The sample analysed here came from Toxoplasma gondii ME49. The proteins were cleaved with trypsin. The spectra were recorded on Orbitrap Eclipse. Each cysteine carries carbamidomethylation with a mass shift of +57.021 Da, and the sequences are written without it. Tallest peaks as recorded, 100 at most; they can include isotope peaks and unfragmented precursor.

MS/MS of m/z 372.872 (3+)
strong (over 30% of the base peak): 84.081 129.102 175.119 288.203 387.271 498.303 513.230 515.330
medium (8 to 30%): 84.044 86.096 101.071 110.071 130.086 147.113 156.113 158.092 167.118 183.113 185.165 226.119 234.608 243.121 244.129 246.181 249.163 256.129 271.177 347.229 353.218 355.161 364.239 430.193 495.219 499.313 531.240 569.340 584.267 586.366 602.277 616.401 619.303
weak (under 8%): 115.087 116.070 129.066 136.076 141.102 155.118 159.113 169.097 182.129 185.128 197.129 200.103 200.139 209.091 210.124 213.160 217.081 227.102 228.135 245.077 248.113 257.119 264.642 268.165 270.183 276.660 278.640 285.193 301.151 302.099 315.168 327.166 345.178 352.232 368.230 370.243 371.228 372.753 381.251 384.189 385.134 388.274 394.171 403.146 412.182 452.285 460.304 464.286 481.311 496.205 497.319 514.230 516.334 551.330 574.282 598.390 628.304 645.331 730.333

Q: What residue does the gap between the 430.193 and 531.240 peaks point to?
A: The gap is 101.047, which matches threonine (T), residue mass 101.048.

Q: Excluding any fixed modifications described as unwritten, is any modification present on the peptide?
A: No.

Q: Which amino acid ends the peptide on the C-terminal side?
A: That is arginine (R).

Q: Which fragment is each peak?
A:
y_1 +R	175.119
y_2 +I	288.203
y_3 +V	387.271
y_4 +Q	515.330
y_5 +A	586.366
b_2 +KD	244.129
b_4 +EG	430.193
b_5 +T	531.240
b_6 +A	602.277
b_7 +Q	730.333
y_1-17	158.092
y_2-17	271.177
y_3-17	370.243
y_4-18	497.319
y_4-17	498.303
y_5-17	569.340
b_2-18	226.119
b_2-17	227.102
b_3-18	355.161
b_4-18	412.182
b_5-18	513.230
b_5-18^2	257.119
b_6-18	584.267
a_3	345.178
a_6	574.282
int(VI-28)	185.165
int(AQ)	200.103
int(QV-28)	200.139
int(VI)	213.160
int(DE-28)	217.081
int(QV)	228.135
int(DE)	245.077
int(TAQ)	301.151
int(DEG)	302.099
int(DEGT)	403.146
immonium E-18	84.044
immonium K-17	84.081
immonium L/I	86.096
immonium Q	101.071
y_3 M+1	388.274
b_5-18 M+1	514.230
y_4 M+1	516.334

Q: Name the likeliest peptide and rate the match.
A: KDEGTAQVIR
Confidence in the match: secure, 99%

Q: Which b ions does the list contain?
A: b2, b4, b5, b6 and b7.

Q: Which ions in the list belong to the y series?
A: y1, y2, y3, y4 and y5.

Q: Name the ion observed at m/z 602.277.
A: m/z 602.277 = b_6; the first 6 residues (KDEGTA), charge 1+.

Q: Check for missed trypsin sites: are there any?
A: Cleavage did not occur after K1; the total is 1.